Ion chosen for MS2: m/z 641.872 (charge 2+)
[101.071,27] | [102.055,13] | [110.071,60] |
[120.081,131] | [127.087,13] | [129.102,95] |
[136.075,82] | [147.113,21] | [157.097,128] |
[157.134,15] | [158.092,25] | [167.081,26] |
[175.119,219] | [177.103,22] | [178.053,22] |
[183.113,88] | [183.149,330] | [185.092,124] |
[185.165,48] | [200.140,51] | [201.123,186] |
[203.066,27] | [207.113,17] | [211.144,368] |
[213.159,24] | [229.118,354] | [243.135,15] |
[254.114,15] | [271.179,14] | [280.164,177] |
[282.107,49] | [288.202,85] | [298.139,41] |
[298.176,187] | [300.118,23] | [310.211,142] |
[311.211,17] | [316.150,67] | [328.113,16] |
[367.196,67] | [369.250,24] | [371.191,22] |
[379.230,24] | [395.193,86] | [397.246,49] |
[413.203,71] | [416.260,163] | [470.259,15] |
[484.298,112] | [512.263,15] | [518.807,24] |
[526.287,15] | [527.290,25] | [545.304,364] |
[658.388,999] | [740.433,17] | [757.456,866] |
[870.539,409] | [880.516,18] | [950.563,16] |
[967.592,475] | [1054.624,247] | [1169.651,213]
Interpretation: IDSPLVLEQLR (confidence 99%)
PTMs: none
Chemical formula: C57H99N15O18
Calculated mass: 1281.7293 Da
Bonds covered: 10 of 10
Source protein: Myosin motor domain-containing protein (DPMN_026642, A0A9D4RDQ0)
Location: 583-593
Organism: Dreissena polymorpha
Fragment matches: y1 175.119, y2 288.202, y3 416.260, y4 545.304, y5 658.388, y6 757.456, y6^2+ 379.230, y7 870.539, y8 967.592, y8^2+ 484.298, y9 1054.624, y10 1169.651, b2 229.118, b3 316.150, b4 413.203, b5 526.287, y1-NH3 158.092, y2-NH3 271.179, y4-H2O 527.290, y6-NH3 740.433, y8-NH3 950.563, y9-H2O^2+ 518.807, b3-H2O 298.139, b4-H2O 395.193, a2 201.123, int. SP-CO 157.097, int. SP-H2O 167.081, int. PL-CO 183.149, int. SP 185.092, int. LV-CO 185.165, int. DS 203.066, int. PL 211.144, int. LV 213.159, int. LE 243.135, int. SPL-H2O 280.164, int. DSP-H2O 282.107, int. SPL 298.176, int. DSP 300.118, int. PLV 310.211, int. LEQ 371.191, int. SPLV 397.246, int. VLEQ 470.259, immonium Q 101.071, immonium E 102.055

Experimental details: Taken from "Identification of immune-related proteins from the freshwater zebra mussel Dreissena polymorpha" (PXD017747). Sample origin: Dreissena polymorpha. The digestion used trypsin. Which instrument? Q Exactive HF.